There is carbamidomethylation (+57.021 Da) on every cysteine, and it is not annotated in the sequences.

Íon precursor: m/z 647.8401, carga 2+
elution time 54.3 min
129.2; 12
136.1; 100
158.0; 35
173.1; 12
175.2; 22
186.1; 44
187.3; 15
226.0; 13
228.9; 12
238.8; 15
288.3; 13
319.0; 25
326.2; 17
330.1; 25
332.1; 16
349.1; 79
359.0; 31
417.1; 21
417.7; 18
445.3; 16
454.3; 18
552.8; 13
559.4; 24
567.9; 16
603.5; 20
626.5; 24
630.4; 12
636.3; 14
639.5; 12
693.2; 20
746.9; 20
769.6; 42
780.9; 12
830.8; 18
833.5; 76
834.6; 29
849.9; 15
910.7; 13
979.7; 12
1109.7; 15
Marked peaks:
* 833.5 = y7
* 1109.7 = y9 +YI
* 186.1 = b2 +NA
* 349.1 = b3 +Y
* 559.4 = b5 +IP
* 129.2 = y1-H2O
* 332.1 = b3-NH3
* 445.3 = b4-NH3
* 158.0 = a2
* 136.1 = imm Y
* 834.6 = y7 13C
Sequences that fit: {"NAYIPM[Oxidation]SIIEK": "fairly confident, 90%"}
PTMs: oxidation on M6
Elemental formula: C58H95N13O18S
Mass error: +1.4 ppm
Explained intensity: 46%
Cleavages seen: 4 of 10
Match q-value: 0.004
Measured neutral mass: 1293.666 Da
Order not shown by the fragments: N1-A2, M6-K11

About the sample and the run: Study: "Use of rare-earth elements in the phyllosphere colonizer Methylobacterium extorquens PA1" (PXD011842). Origin (species): Methylorubrum extorquens PA1. Conditions of this sample: strain: PA1; material: bacterial cells. The protease here was trypsin. Fragmentation: HCD; instrument: Orbitrap Fusion. Low-resolution MS/MS; allow 0.5 m/z on fragment masses.